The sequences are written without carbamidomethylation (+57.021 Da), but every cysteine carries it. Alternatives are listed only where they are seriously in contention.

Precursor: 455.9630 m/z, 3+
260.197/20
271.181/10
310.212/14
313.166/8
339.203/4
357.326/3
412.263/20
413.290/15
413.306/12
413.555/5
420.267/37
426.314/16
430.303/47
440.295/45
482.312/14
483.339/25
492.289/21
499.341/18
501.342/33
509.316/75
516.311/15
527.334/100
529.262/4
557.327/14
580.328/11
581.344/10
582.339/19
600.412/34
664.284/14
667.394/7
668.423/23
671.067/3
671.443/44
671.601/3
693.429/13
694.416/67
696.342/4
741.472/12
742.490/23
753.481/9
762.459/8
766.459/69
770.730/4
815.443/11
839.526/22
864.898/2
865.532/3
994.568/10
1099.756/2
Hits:
1. RVALSPAAVAGLLK, 0.90
Calculated monoisotopic mass: 1364.8504 Da
Error: +12.3 ppm
Backbone bonds with an ion: 8 of 13
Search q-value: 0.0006
Measured neutral mass: 1364.867 Da
Order taken from the database: R1-L4, G11-L12, L13-K14
Annotated peaks:
mz,ion
260.197,y(2)
430.303,y(4)
501.342,y(5)
600.412,y(6)
671.443,y(7)
742.490,y(8)
839.526,y(9)
420.267,y(9)²⁺
440.295,b(4)
527.334,b(5)
766.459,b(8)
865.532,b(9)
509.316,b(5)-H2O
339.203,b(7)-H2O²⁺

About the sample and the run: Sample organism: Chlamydomonas reinhardtii. Recorded for this sample: material: purified mitochondria; extract: immunoprecipitation eluate. Cleavage enzyme: trypsin. The mass spectrometer was Q Exactive.